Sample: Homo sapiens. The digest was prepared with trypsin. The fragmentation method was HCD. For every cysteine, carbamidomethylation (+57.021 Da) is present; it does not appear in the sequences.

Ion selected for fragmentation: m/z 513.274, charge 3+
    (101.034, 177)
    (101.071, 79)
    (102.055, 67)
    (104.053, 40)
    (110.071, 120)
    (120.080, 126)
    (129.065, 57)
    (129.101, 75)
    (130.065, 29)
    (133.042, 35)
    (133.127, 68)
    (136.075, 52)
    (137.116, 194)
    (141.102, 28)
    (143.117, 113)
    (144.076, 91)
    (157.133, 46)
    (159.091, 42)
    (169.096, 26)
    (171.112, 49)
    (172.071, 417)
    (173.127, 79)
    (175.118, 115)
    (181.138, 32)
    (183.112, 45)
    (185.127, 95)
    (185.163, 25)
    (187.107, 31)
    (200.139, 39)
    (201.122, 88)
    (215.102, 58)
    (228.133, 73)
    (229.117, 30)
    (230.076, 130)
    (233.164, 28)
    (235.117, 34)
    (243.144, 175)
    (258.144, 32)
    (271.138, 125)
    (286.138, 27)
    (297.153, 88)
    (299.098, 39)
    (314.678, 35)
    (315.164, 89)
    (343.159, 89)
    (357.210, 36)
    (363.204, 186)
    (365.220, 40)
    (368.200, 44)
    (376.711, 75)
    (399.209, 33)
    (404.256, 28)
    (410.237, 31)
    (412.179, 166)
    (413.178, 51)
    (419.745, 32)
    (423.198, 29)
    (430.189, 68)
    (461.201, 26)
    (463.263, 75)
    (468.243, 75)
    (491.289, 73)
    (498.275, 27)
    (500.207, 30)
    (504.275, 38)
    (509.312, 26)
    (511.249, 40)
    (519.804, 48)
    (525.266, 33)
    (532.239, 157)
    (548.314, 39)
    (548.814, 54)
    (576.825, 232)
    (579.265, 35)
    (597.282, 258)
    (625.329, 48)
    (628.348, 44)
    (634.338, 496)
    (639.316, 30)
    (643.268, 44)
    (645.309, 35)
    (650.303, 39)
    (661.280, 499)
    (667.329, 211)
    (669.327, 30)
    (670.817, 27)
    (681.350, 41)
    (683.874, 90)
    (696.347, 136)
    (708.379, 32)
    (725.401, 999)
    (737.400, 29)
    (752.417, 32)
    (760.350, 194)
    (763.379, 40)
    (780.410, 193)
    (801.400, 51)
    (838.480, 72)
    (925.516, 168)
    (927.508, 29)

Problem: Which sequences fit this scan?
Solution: (carb)-GAVDGGLSIPHSTKR
Conf.: 0.99

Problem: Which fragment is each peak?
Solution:
  175.118 y1
  404.256 y3
  491.289 y4
  628.348 y5
  314.678 y5++
  725.401 y6
  363.204 y6++
  838.480 y7
  419.745 y7++
  925.516 y8
  463.263 y8++
  519.804 y9++
  548.314 y10++
  576.825 y11++
  634.338 y12++
  683.874 y13++
  101.034 b1
  172.071 b2
  271.138 b3
  500.207 b6
  708.379 y6-NH3
  625.329 y12-H2O++
  144.076 a2
  243.144 a3
  143.117 internal-AV-CO
  171.112 internal-AV
  173.127 internal-LS-CO
  183.112 internal-LS-H2O
  187.107 internal-VD-CO
  201.122 internal-LS
  215.102 internal-VD
  228.133 internal-GGL
  230.076 internal-DGG
  235.117 internal-PH
  258.144 internal-GLS
  286.138 internal-AVD
  315.164 internal-GGLS
  343.159 internal-AVDG
  423.198 internal-PHST
  110.071 imm. H

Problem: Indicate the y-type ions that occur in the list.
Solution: y1, y3, y4, y5, y6, y7, y8, y9, y10, y11, y12 and y13.

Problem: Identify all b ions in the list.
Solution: b1, b2, b3 and b6.

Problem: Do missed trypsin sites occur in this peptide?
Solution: The count is 1, after K14.